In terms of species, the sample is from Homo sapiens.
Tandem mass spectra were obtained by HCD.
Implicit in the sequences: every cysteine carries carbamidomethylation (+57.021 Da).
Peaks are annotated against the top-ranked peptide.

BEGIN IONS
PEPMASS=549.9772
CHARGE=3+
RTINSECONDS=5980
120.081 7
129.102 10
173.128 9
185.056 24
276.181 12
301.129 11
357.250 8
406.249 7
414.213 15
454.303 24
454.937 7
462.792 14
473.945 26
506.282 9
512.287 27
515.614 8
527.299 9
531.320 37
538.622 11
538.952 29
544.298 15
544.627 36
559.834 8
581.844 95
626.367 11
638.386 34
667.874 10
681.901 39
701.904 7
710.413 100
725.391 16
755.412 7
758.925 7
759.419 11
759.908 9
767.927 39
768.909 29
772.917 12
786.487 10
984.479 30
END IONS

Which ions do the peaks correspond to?
y7++ 406.249, y8++ +L 462.792, y9++ +H 531.320, y10++ +T 581.844, y11++ +I 638.386, y12++ +S 681.901, y12+++ 454.937, y13++ +G 710.413, y13+++ 473.945, y13-NH3++ 701.904, y14-NH3++ 758.925, p-NH3+++ 544.298

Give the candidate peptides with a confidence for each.
- NNGSITHLVIRPNGR | 0.99